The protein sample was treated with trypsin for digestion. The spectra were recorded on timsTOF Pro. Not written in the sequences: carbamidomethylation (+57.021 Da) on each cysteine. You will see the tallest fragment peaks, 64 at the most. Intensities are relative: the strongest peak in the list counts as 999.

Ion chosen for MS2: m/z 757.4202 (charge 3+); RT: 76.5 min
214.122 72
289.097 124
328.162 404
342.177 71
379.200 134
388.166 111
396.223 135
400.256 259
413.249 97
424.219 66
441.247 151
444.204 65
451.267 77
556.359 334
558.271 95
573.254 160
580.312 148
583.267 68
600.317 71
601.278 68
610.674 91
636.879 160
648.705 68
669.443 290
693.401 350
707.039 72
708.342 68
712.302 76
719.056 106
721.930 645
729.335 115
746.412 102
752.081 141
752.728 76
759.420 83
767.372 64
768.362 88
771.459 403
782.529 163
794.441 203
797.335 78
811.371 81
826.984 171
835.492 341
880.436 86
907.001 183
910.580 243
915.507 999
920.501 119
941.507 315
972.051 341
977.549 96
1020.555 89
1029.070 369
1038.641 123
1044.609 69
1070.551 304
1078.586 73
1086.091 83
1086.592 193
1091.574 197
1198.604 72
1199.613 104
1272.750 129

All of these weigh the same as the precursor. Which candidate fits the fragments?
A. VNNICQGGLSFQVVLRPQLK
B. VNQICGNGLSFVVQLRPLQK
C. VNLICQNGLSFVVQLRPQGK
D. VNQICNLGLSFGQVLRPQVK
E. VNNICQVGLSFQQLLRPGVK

E - VNNICQVGLSFQQLLRPGVK. How many b and y ions match? 11 for A, 4 for B, 4 for C, 6 for D and 20 for E.

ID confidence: 0.99
Peak annotations:
ion	m/z
y4	400.256
y5	556.359
y6	669.443
y7	782.529
y8	910.580
y9	1038.641
y11	1272.750
y11²⁺	636.879
y13²⁺	721.930
y14²⁺	771.459
y15²⁺	835.492
y16²⁺	915.507
y17²⁺	972.051
y18²⁺	1029.070
y19²⁺	1086.091
b2	214.122
b3	328.162
b4	441.247
b5	601.278
b6	729.335
y15-NH3²⁺	826.984
y16-NH3²⁺	907.001
y18-NH3²⁺	1020.555
b4-NH3	424.219
b5-H2O	583.267
b6-NH3	712.302
b7-NH3	811.371
a4	413.249
internal CQ	289.097
internal NNI	342.177
internal NIC	388.166
y19²⁺ iso1	1086.592